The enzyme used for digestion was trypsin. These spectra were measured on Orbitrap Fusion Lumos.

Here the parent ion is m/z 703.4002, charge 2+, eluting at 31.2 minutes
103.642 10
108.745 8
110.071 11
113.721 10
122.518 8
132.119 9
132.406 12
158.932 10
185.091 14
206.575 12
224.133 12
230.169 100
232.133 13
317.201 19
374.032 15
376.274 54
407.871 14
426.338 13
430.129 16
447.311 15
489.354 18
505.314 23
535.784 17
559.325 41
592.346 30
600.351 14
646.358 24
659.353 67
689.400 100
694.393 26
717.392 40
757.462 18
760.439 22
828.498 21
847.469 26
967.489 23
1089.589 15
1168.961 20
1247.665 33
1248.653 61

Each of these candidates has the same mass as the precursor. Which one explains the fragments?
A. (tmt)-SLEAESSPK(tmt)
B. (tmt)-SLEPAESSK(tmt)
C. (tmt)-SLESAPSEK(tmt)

C ((tmt)-SLESAPSEK(tmt)).

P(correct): 99%
Peak identities: 185.091 internal-PS; 230.169 whole tag; 317.201 b1; 376.274 y1; 505.314 y2; 559.325 b3; 592.346 y3; 646.358 b4; 689.400 y4; 694.393 precursor-H2O++; 717.392 b5; 760.439 y5; 847.469 y6; 1089.589 y8